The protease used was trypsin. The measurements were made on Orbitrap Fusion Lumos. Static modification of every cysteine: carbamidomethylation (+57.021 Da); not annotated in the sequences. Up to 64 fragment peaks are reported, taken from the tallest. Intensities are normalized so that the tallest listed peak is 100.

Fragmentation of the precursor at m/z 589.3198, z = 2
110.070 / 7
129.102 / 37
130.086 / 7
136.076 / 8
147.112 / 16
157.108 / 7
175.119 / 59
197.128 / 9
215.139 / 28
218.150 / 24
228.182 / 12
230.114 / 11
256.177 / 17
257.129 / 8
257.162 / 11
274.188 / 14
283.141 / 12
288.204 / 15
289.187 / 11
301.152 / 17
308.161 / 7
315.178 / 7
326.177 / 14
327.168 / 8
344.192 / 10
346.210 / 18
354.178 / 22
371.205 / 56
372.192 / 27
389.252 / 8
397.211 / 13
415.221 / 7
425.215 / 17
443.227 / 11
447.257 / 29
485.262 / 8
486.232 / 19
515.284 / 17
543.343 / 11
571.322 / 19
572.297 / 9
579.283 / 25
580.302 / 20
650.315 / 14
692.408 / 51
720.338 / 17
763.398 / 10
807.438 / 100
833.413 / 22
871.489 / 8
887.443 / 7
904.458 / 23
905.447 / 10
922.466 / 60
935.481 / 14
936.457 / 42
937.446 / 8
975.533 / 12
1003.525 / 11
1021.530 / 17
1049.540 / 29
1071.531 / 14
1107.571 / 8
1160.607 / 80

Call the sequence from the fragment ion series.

The precursor at m/z 589.3198, charge 2+, has a neutral mass of 1176.625 Da.

y series, read from the C-terminus, beginning at water plus a proton (19.018):
y1 175.119: +156.101 = R
y2 274.188: +99.069 = V
y 692.408: +418.220 = an open gap
y 807.438: +115.030 = D
y 922.466: +115.028 = a mass that would fit D
y 1021.530: +99.064 = V
Beyond the last y ion, up to the whole peptide (MH+): 156.10 = R

Here is the b series, read from the N-terminus and starting from a proton (1.007):
b2 256.177: +255.170 = a gap, perhaps R + V
b3 371.205: +115.028 = a mass that would fit D
b4 486.232: +115.027 = D
b6 720.338: +234.106 = a gap, perhaps A + Y, or F + S, or H + P
b7 833.413: +113.075 = L/I
b8 904.458: +71.045 = A
b9 1003.525: +99.067 = V
Last b ion to whole peptide (MH+, less water): 156.10 = R

Putting the steps together: RV{115.028}D{234.106}LAVR. This is not a full sequence. L stands for leucine or isoleucine, which have the same mass.

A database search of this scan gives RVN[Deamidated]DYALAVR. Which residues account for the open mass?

115.028 = N[Deamidated] (calculated 115.027)
234.106 = YA (calculated 234.100)
Its calculated mass is 1176.625 Da, and the precursor gives 1176.625.

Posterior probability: 0.99
Peak assignments:
m/z 175.119: y1
m/z 274.188: y2
m/z 692.408: y6
m/z 807.438: y7
m/z 922.466: y8
m/z 1021.530: y9
m/z 256.177: b2
m/z 371.205: b3
m/z 486.232: b4
m/z 720.338: b6
m/z 833.413: b7
m/z 904.458: b8
m/z 1003.525: b9
m/z 157.108: y1-H2O
m/z 257.162: y2-NH3
m/z 905.447: y8-NH3
m/z 354.178: b3-NH3
m/z 228.182: a2
m/z 975.533: a9
m/z 136.076: imm. Y